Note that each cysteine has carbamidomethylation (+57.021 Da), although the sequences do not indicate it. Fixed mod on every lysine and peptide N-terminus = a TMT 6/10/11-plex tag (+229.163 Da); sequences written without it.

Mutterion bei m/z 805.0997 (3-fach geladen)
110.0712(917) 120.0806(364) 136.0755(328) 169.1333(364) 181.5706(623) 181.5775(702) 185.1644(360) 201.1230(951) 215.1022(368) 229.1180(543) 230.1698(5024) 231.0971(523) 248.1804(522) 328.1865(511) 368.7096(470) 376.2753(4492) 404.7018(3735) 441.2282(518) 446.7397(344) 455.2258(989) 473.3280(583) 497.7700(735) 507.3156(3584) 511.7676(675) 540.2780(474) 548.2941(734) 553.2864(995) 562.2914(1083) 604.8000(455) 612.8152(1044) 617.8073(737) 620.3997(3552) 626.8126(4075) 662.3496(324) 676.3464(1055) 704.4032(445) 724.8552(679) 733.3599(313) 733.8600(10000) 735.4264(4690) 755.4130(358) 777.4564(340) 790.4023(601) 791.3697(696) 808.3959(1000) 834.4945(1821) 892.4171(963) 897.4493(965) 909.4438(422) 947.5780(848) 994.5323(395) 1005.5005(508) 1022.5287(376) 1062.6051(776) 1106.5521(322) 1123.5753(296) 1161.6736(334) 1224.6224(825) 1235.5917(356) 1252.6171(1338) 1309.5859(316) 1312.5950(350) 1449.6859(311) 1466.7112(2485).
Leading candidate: FRCDTLTEVDLVDLMK [high, 99%]
Modified residues: only the fixed ones
Molecular formula: C100[13C]8H179N23[15N]2O32S2
Share of listed intensity explained: 85%
Cleavages seen: 12 of 15
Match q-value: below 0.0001
Protein: Carbonyl reductase [NADPH] 3 (Cbr3, Q8K354)
Residues: 158-173
Protein's organism: Mus musculus
Order not fixed by the main ion series: F1-D4
Ion assignments:
120.08: immonium F
201.12: internal EV-CO
215.10: internal VD
229.12: internal EV
230.17: whole tag
231.10: internal TE
328.19: internal VDL
376.28: y1
404.70: b4^2
455.23: b5^2
507.32: y2
511.77: b6^2
553.29: b7-H2O^2
562.29: b7^2
617.81: b8-H2O^2
620.40: y3
626.81: b8^2
676.35: b9^2
724.86: b10-H2O^2
733.86: b10^2
735.43: y4
790.40: b11^2
791.37: b4-NH3
808.40: b4
834.49: y5
892.42: b5-NH3
897.45: b13^2
909.44: b5
947.58: y6
994.53: a6
1005.50: b6-NH3
1022.53: b6
1062.61: y7
1106.55: b7-NH3
1123.58: b7
1161.67: y8
1224.62: a8
1235.59: b8-NH3
1252.62: b8
1449.69: b10-NH3
1466.71: b10

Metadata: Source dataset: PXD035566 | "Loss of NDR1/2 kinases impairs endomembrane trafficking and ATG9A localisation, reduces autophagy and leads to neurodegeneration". Organism(s): Mus musculus. Sample conditions: strain: C57BL/6J background; material: hippocampus; time: postnatal day 20; extract: total proteome (phospho-enrichment flow-through), high-pH reversed-phase fraction; tmt mix: 5 control and 5 Ndr1/2 double knockout hippocampi; fraction: high-pH fraction 4. Digested with trypsin. Precursors were fragmented using HCD; instrument: Orbitrap Eclipse.